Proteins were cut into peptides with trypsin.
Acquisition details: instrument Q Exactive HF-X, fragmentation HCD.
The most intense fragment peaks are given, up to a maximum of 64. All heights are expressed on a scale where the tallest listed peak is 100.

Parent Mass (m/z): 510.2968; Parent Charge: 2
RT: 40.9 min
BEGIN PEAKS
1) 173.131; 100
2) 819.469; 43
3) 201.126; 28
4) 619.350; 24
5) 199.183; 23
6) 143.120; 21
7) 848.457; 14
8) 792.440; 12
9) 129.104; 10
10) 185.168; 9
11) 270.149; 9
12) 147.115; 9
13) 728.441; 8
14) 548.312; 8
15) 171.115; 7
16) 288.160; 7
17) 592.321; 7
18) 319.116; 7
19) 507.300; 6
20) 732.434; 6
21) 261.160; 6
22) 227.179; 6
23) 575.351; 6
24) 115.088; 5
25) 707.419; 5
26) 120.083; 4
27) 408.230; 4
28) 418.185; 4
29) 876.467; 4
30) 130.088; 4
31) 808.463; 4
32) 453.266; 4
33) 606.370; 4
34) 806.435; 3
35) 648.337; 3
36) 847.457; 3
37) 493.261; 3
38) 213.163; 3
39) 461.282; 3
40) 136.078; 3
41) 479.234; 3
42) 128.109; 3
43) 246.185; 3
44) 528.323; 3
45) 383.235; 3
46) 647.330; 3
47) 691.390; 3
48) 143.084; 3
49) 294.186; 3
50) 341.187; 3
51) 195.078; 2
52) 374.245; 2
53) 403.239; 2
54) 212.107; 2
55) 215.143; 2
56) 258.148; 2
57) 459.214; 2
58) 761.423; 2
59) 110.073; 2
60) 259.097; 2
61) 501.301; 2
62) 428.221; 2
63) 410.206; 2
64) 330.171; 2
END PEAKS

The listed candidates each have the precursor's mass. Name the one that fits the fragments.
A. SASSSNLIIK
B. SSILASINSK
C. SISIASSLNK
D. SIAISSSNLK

Answer: C
b and y ions matched to peaks: 1 for A, 5 for B, 9 for C and 5 for D.

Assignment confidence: confident, 99%
Annotated peaks: a2 (173.131), y8 (819.469), b2 (201.126), y6 (619.350), y1-H2O (129.104), b3-H2O (270.149), y1 (147.115), y5 (548.312), b3 (288.160), y7 (732.434), y2 (261.160), y1-NH3 (130.088), y4 (461.282), b4-H2O (383.235), y3 (374.245)